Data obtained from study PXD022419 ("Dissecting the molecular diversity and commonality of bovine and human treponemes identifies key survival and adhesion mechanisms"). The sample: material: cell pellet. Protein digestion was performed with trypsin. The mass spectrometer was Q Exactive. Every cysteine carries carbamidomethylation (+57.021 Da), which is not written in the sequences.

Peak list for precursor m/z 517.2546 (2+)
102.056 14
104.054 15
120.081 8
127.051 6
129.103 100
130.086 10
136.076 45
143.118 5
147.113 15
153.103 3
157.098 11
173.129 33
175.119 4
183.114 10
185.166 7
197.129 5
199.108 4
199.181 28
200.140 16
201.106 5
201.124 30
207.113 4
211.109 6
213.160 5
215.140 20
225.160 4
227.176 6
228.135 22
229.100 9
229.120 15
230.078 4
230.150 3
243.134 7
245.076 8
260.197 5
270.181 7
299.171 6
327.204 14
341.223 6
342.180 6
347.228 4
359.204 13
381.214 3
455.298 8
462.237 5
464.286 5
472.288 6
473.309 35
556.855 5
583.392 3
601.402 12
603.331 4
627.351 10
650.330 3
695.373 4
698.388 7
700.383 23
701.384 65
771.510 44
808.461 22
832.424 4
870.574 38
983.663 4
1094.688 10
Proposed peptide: GDYAYGFLK (high, 90%)
Monoisotopic mass: 1032.4916 Da
Precursor error: +2.9 ppm
Observed mass: 1032.495 Da
Residues the ladder does not order: G1-Y3, G6-F7
Ions assigned:
* 120.081 = imm F
* 129.103 = y1-H2O+
* 130.086 = y1-NH3+
* 136.076 = imm Y
* 147.113 = y1+
* 260.197 = y2+
* 464.286 = y4+
* 627.351 = y5+
* 698.388 = y6+